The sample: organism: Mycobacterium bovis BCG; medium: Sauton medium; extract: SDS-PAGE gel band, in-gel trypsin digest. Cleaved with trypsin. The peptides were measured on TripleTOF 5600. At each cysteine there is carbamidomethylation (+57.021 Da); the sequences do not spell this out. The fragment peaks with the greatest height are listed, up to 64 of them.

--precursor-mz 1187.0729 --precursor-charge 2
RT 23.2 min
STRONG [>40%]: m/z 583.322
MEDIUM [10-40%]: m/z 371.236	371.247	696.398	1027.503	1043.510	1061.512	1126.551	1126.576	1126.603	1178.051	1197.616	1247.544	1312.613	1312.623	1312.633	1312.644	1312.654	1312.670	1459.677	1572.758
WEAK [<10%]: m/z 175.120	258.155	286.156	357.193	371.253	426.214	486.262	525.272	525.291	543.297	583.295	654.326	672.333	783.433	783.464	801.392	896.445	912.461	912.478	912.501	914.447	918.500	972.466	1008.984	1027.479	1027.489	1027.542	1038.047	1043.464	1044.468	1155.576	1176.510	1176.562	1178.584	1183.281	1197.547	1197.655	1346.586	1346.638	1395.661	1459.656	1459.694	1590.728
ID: WVASVEELM(ox)N(deam)AVDESIPDPVR
Certainty: secure
Other candidates: -
Modifications: oxidation on M9 and deamidation on N10; Chemical formula: C103H161N25O37S; Calculated monoisotopic mass: 2372.1206 Da; Precursor mass error: +4.5 ppm; Matched intensity: 65%; Bond coverage: 17 of 20; Precursor neutral mass: 2372.131 Da
Marked peaks: 175.120: y1; 371.236: y3; 486.262: y4; 583.322: y5; 696.398: y6; 783.433: y7; 912.478: y8; 1027.503: y9; 1126.576: y10; 1197.616: y11; 1312.633: y12; 1459.677: y13; 1572.758: y14; 1008.984: y18++; 1044.468: y19++; 286.156: b2; 357.193: b3; 543.297: b5; 672.333: b6; 801.392: b7; 914.447: b8; 1061.512: b9; 1176.510: b10; 1247.544: b11; 1346.638: b12; 1590.728: b14; 1395.661: y13-CH4SO; 426.214: b4-H2O; 525.291: b5-H2O; 654.326: b6-H2O; 896.445: b8-H2O; 1043.464: b9-H2O; 258.155: a2; 1178.051: p-H2O++; 1178.584: p-NH3++